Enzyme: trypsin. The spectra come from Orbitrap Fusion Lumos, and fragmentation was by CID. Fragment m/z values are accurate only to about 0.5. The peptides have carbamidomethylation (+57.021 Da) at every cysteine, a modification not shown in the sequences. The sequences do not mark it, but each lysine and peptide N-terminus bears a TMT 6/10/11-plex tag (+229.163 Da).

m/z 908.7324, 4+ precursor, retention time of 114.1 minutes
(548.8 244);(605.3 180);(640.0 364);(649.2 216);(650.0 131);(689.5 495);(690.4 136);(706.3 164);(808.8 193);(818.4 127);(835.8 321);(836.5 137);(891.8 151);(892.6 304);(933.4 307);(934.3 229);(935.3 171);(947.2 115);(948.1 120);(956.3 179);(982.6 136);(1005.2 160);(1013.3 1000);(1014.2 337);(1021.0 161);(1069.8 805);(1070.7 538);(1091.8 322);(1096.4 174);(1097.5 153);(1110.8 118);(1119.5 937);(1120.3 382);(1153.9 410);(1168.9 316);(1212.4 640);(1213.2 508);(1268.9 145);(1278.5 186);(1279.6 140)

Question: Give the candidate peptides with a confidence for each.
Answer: MPCAEDYLSVVLNQLCVLHEKTPVSDR (near certain, 99%)

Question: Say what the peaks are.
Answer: 1013.3 -> y15++; 1119.5 -> y17++; 1069.8 -> y16++; 1212.4 -> y19++; 689.5 -> b4; 1168.9 -> y18++; 933.4 -> b6; 548.8 -> b7++; 934.3 -> b6 isotope; 808.8 -> y19+++; 1278.5 -> b9-H2O; 956.3 -> y14++; 1096.4 -> b7; 1097.5 -> b7 isotope; 891.8 -> y13++; 1268.9 -> y20++; 1279.6 -> b9-H2O isotope; 690.4 -> b4 isotope; 818.4 -> b5; 947.2 -> y14-H2O++

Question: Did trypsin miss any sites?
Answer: The enzyme failed to cut after K21, giving a count of 1.

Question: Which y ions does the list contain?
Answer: y13, y14, y15, y16, y17, y18, y19 and y20.